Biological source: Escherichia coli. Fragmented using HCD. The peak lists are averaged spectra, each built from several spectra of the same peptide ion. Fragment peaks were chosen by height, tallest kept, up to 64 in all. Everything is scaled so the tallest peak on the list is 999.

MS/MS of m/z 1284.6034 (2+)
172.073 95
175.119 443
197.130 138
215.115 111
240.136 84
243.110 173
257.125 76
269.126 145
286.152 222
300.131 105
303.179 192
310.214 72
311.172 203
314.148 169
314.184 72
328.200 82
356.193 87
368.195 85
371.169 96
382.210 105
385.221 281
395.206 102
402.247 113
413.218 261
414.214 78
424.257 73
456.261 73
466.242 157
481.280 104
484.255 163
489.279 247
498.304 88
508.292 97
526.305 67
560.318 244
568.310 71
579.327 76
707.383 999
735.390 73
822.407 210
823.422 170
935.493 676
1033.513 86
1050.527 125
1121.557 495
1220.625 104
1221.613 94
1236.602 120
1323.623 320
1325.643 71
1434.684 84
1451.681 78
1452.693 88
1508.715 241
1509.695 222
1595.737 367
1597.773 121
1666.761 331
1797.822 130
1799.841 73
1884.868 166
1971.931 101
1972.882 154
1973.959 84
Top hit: IGLGGGAASSMASGQSDADLDFASVQR (99%)
PTMs: none
Formula: C105H170N32O41S
Explained intensity: 69%
Protein: Phosphoribosylformylglycinamidine synthase (purL, P15254)
Protein positions: 446-472
Taxon: Escherichia coli
Fragment matches:
172.073  GGG internal
175.119  y1
243.110  GGGA internal
257.125  GGAA internal
286.152  y2-NH3
303.179  y2
385.221  y3-NH3
402.247  y3
489.279  y4
498.304  a7
508.292  b7-H2O
526.305  b7
560.318  y5
579.327  b8-H2O
707.383  y6
822.407  y7
823.422  y7 iso1
935.493  y8
1033.513  y9-NH3
1050.527  y9
1121.557  y10
1236.602  y11
1323.623  y12
1434.684  y13-NH3
1451.681  y13
1452.693  y13 iso1
1508.715  y14
1509.695  y14 iso1
1595.737  y15
1666.761  y16
1797.822  y17
1884.868  y18
1971.931  y19